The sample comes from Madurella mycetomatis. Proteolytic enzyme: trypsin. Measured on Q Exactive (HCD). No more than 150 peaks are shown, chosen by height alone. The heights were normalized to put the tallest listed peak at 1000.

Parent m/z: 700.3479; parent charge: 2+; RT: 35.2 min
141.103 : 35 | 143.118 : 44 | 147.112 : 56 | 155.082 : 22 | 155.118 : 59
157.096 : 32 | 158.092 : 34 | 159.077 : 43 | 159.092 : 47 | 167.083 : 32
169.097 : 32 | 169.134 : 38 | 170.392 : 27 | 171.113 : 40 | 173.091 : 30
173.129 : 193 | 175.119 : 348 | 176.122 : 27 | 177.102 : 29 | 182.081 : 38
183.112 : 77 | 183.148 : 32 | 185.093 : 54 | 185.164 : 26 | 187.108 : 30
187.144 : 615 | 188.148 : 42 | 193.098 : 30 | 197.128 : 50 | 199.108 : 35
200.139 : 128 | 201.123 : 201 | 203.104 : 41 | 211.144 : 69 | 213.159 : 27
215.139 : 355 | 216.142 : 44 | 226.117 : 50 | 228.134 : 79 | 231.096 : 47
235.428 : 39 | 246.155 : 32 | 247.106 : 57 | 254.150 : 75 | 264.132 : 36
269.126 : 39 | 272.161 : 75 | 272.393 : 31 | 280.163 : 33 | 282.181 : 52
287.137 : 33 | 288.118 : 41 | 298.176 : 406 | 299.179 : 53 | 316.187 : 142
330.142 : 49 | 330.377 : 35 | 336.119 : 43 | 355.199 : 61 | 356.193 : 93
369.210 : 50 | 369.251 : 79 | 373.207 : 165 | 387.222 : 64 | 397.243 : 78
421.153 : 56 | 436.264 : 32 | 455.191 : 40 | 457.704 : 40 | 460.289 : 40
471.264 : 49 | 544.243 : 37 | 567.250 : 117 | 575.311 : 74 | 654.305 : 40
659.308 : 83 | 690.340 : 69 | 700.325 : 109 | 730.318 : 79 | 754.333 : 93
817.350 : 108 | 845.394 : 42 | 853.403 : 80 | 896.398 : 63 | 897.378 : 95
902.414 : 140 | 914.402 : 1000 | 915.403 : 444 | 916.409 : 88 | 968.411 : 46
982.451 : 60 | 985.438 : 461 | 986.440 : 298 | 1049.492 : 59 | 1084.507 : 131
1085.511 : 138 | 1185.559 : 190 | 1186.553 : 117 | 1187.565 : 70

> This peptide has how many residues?
Residue count: 13.

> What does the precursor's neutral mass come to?
Neutral mass: 1398.681 Da; formula: (m/z − 1.00728) × 2.

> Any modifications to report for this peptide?
No, none to report.

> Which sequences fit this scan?
TLTVAPSYGYGDR (prob. 99%)

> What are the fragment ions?
int(AP-CO) 141.103, int(VA-CO) 143.118, int(PS-CO) 157.096, y(1)-NH3+ 158.092, int(PS-H2O) 167.083, int(AP) 169.097, int(VA) 171.113, int(TV-CO) 173.129, y(1)+ 175.119, y(1)+ isotope 176.122, int(TV-H2O) 183.112, int(PS) 185.093, a(2)+ 187.144, a(2)+ isotope 188.148, b(2)-H2O+ 197.128, int(TV) 201.123, b(2)+ 215.139, b(2)+ isotope 216.142, int(TVA-H2O) 254.150, int(TVA) 272.161, b(3)-H2O+ 298.176, b(3)-H2O+ isotope 299.179, b(3)+ 316.187, y(3)-NH3+ 330.142, int(YGD) 336.119, int(VAPS) 355.199, b(4)-H2O+ 397.243, y(8)++ 457.704, y(5)+ 567.250, y(6)+ 730.318, y(7)+ 817.350, y(8)-H2O+ 896.398, y(8)-NH3+ 897.378, y(8)+ 914.402, y(8)+ isotope 915.403, y(8)+ 2nd isotope 916.409, y(9)-NH3+ 968.411, y(9)+ 985.438, y(9)+ isotope 986.440, y(10)+ 1084.507, y(10)+ isotope 1085.511, y(11)+ 1185.559, y(11)+ isotope 1186.553, y(11)+ 2nd isotope 1187.565

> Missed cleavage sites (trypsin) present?
Missed cleavages: none.